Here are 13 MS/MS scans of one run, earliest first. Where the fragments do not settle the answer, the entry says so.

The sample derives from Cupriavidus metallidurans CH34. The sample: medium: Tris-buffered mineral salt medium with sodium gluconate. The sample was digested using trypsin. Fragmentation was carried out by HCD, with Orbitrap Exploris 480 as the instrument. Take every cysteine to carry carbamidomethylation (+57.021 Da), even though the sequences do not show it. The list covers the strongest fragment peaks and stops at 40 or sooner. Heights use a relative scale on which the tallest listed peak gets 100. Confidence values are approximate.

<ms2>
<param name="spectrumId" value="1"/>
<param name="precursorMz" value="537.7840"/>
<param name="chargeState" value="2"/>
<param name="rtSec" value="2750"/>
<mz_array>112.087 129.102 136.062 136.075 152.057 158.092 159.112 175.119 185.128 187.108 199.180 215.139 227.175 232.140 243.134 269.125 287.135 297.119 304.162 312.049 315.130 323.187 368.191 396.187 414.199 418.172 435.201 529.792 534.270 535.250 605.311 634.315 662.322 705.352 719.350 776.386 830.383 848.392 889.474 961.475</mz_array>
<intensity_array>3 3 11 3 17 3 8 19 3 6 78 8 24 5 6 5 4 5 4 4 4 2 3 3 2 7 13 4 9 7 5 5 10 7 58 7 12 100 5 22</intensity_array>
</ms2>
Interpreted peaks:
y1	175.119
y2	304.162
y3	435.201
y4	534.270
y5	605.311
y6	662.322
y7	719.350
y8	848.392
y9	961.475
b2	227.175
y1-NH3	158.092
y2-NH3	287.135
y3-NH3	418.172
y8-H2O	830.383
a2	199.180
internal LE-CO	215.139
internal LE	243.134
internal EGGA	315.130
immonium R-NH3	112.087
Match: ILEGGAVMER
Reliability: 99%
Alternative assignments: none found
Mods: none | Monoisotopic mass: 1073.5539 Da | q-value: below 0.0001 | Species: Cupriavidus metallidurans | Order not fixed by the main ion series: none

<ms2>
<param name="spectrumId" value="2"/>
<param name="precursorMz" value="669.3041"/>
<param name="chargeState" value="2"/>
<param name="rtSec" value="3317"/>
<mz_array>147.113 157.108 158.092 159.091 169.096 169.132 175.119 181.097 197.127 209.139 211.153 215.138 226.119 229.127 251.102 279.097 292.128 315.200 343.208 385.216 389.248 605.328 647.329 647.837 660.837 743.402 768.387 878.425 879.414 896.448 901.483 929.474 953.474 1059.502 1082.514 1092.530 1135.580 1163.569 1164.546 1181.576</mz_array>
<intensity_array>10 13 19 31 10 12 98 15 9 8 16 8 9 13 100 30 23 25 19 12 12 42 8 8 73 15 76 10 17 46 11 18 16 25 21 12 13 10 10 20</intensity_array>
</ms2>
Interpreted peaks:
y1	175.119
y3	389.248
y5	605.328
y6	768.387
y7	896.448
y8	1059.502
b2	279.097
y1-H2O	157.108
y1-NH3	158.092
y7-H2O	878.425
y7-NH3	879.414
a2	251.102
internal TI-H2O	197.127
internal TI	215.138
internal YQ	292.128
Match: DYYQYSETIR
Reliability: 99%
Alternative assignments: none found
Mods: none | Monoisotopic mass: 1336.5935 Da | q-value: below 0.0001 | Species: Cupriavidus metallidurans | Order not fixed by the main ion series: D1-Y2, S6-E7, T8-I9

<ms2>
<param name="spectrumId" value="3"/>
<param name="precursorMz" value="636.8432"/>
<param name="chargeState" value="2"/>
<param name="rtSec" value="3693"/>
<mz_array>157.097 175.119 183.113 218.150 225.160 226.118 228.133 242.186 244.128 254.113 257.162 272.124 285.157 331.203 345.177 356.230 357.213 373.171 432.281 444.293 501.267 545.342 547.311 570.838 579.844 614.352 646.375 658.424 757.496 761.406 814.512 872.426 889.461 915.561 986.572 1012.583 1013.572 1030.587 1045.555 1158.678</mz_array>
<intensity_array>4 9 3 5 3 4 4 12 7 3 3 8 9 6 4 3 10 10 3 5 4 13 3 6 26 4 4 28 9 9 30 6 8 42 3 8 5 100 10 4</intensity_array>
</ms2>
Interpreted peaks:
y2	218.150
y4	432.281
y5	547.311
y6	646.375
y7	761.406
y8	889.461
y10	1045.555
b3	228.133
b4	285.157
y8-NH3	872.426
a4	257.162
Match: AGVGVQDVDTLAK
Reliability: 90%
Alternative assignments: none found
Mods: none | Monoisotopic mass: 1271.6721 Da | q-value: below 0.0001 | Species: Cupriavidus metallidurans | Order not fixed by the main ion series: A1-V3, T10-L11, A12-K13

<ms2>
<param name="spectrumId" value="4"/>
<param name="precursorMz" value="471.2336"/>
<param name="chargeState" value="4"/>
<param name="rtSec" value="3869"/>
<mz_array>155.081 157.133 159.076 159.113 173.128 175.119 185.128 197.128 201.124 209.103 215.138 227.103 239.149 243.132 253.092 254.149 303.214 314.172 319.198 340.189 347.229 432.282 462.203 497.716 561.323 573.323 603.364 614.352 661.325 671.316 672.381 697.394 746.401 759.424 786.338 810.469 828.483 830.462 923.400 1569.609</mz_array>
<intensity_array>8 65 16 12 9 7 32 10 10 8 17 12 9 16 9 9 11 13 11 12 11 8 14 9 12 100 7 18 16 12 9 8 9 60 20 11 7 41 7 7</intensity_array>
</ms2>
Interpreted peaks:
y6	671.316
y7	786.338
y8	923.400
y8++	462.203
y9++	497.716
b2	243.132
b3	314.172
a2	215.138
Match: IEAINFSLAHDDGQSHK
Reliability: 90%
Alternative assignments: none found
Mods: none | Monoisotopic mass: 1880.9017 Da | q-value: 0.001 | Species: Cupriavidus metallidurans | Order not fixed by the main ion series: I1-E2, I4-L8, D12-K17

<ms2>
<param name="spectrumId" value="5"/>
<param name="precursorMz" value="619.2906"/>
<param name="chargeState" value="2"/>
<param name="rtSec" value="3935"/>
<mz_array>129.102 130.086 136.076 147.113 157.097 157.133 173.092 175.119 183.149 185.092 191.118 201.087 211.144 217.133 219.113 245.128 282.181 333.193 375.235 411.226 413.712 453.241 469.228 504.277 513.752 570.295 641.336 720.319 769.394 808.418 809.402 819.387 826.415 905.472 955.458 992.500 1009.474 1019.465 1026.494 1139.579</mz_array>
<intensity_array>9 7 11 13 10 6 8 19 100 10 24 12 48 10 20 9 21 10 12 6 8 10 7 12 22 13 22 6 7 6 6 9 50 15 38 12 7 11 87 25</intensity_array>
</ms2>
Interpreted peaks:
y1	147.113
y2	333.193
y5	720.319
y6	819.387
y8	1019.465
b2	219.113
y1-H2O	129.102
y1-NH3	130.086
a2	191.118
Match: FAAEVEEEWK
Reliability: 90%
Alternative assignments: none found
Mods: none | Monoisotopic mass: 1236.5663 Da | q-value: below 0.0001 | Species: Cupriavidus metallidurans | Order not fixed by the main ion series: F1-A2, A3-E4

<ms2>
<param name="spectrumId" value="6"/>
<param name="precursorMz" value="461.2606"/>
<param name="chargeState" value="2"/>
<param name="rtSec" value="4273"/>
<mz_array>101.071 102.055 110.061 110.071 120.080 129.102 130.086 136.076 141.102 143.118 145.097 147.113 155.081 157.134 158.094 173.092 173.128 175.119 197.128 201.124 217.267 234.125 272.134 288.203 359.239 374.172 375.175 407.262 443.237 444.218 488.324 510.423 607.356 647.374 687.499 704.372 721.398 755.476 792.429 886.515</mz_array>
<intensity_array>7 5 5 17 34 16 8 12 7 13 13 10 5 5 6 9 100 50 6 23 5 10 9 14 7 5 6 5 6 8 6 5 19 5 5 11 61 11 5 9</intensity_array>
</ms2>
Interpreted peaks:
y1	175.119
y2	288.203
y3	359.239
y5	607.356
y6	721.398
b2	201.124
y1-NH3	158.094
y6-NH3	704.372
a2	173.128
internal TA-CO	145.097
internal TA-H2O	155.081
internal TA	173.092
immonium F	120.080
Match: SLNFTALR
Reliability: 98%
Alternative assignments: none found
Mods: none | Monoisotopic mass: 920.5080 Da | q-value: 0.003 | Species: Cupriavidus metallidurans | Order not fixed by the main ion series: S1-L2, F4-T5

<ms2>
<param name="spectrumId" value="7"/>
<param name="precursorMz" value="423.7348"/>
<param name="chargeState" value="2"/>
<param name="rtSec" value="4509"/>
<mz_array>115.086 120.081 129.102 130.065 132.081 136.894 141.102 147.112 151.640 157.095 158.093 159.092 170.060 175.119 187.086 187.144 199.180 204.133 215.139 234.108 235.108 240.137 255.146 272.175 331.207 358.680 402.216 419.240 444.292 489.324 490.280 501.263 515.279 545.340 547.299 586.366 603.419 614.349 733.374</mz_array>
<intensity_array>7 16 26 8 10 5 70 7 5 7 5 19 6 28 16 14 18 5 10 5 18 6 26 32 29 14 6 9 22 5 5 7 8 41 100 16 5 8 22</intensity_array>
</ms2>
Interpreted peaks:
y1	175.119
y2	272.175
y3	419.240
y4	490.280
y5	547.299
y6	733.374
y1-NH3	158.093
y2-NH3	255.146
y3-NH3	402.216
y6-NH3++	358.680
immonium F	120.081
immonium W	159.092
Match: LWGAFPR
Reliability: 99%
Alternative assignments: none found
Mods: none | Monoisotopic mass: 845.4548 Da | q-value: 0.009 | Species: Cupriavidus metallidurans | Order not fixed by the main ion series: none
Likely co-fragmented peptide: IKDTGVITLGVR (3+), giving y3 331.207, y4 444.292, b5 515.279, y5 545.340, b6 614.349

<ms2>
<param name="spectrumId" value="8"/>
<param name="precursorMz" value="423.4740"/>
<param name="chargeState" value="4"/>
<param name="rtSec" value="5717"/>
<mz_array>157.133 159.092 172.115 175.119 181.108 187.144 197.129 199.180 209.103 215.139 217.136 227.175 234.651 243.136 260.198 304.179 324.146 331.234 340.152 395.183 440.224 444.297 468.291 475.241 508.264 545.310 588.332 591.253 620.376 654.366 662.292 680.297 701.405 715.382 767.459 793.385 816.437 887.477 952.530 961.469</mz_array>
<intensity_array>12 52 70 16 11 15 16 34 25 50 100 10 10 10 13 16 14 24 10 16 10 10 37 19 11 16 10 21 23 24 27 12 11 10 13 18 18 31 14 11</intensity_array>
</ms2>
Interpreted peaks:
y2	260.198
y3	331.234
y4	468.291
y4++	234.651
y5	654.366
y6	767.459
y8	952.530
y9++	545.310
a2	217.136
internal WHA	395.183
internal ALWH	508.264
immonium W	159.092
Match: MIELDHNALWHALK
Reliability: 99%
Alternative assignments: none found
Mods: none | Monoisotopic mass: 1689.8661 Da | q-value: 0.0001 | Species: Cupriavidus metallidurans | Order not fixed by the main ion series: M1-D5, N7-A8, L13-K14

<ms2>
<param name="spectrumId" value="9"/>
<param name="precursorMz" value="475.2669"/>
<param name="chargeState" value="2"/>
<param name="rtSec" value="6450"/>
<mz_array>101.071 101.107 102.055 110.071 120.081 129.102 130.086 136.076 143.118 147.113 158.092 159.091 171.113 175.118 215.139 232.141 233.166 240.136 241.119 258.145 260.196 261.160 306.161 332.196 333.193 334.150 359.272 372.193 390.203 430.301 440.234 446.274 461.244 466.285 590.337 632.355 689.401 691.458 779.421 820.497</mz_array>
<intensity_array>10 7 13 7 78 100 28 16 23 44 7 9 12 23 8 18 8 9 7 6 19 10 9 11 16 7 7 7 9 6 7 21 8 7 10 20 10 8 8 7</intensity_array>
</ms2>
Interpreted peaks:
y1	175.118
y3	333.193
y4	446.274
y5	632.355
y6	779.421
b2	171.113
y1-NH3	158.092
a2	143.118
immonium F	120.081
immonium W	159.091
Match: GLFWLASR
Reliability: 99%
Alternative assignments: none found
Mods: none | Monoisotopic mass: 948.5181 Da | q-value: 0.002 | Species: Cupriavidus metallidurans | Order not fixed by the main ion series: G1-L2, A6-S7

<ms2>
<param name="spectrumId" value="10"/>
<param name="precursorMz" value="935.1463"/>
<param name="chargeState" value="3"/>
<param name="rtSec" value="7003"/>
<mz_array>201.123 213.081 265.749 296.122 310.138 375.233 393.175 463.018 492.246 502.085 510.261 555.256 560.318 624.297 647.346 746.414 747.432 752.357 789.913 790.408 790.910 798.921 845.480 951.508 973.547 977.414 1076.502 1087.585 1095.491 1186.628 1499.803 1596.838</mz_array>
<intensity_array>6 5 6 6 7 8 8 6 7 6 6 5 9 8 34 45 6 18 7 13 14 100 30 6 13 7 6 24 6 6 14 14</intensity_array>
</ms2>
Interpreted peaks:
y3	375.233
y5	560.318
y6	647.346
y7	746.414
y8	845.480
y9	973.547
y10	1087.585
y14	1499.803
y15	1596.838
y15++	798.921
y15-H2O++	789.913
y15-NH3++	790.408
b9-H2O	1076.502
internal LS	201.123
internal PPD	310.138
internal SYQI	492.246
internal PPDTVN	624.297
y15-NH3++ isotope	790.910
Match: VLSETWSYQIPPDTVNQVVSGQTVR
Reliability: 90%
Alternative assignments: none found
Mods: none | Monoisotopic mass: 2802.4188 Da | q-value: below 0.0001 | Species: Cupriavidus metallidurans | Order not fixed by the main ion series: V1-I10, P12-V15, G21-Q22, T23-R25

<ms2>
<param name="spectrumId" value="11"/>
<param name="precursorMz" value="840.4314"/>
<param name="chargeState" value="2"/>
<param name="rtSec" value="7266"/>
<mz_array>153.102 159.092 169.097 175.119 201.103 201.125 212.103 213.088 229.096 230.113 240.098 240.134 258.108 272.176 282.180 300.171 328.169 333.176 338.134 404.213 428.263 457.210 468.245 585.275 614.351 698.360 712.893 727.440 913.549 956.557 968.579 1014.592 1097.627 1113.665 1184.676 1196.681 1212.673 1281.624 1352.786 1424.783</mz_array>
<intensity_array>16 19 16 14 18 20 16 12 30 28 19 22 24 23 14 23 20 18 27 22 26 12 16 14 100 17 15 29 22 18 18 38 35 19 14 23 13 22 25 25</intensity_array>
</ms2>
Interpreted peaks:
y1	175.119
y13	1281.624
b2	300.171
a2	272.176
immonium W	159.092
Match: WIVPYAAGGGSDFLAR
Reliability: 60%
Alternative assignments: none found

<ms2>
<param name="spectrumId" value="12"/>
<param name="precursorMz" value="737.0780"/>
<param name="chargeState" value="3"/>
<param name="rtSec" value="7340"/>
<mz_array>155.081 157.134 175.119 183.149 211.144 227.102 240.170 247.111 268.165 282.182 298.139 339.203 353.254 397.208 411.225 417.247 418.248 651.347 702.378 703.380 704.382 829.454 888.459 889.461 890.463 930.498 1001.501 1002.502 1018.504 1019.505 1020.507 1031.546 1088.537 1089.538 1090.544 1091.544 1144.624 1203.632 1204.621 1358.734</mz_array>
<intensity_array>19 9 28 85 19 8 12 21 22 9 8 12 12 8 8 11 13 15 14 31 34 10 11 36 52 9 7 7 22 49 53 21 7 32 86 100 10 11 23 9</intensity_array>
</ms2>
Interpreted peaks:
y1	175.119
y7	829.454
y8	930.498
y9	1031.546
y10	1144.624
b3	282.182
b4	411.225
a2	157.134
Match: ALPEAVVGAGTVLTTDQLQAVR
Reliability: 90%
Alternative assignments: none found
Mods: none | Monoisotopic mass: 2208.2114 Da | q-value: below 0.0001 | Species: Cupriavidus metallidurans | Order not fixed by the main ion series: A1-P3, A5-V12, D16-V21

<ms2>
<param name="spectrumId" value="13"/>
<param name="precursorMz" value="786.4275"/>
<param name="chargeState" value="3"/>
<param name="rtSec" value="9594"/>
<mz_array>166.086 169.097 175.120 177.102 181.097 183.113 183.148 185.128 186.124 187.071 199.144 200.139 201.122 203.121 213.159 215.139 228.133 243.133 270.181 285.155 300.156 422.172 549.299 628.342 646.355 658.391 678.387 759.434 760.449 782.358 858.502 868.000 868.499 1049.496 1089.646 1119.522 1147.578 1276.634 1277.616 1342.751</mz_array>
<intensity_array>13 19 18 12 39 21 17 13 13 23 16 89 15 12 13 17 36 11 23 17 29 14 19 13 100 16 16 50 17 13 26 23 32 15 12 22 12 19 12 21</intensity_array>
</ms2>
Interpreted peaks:
y7	658.391
y8	759.434
y9	858.502
b2	199.144
b3	270.181
b10	1119.522
Match: VVALFDEETDPALVVTAAANALK
Reliability: 90%
Alternative assignments: none found
Mods: none | Monoisotopic mass: 2356.2526 Da | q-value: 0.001 | Species: Cupriavidus metallidurans | Order not fixed by the main ion series: L4-D10, P11-V14, A17-K23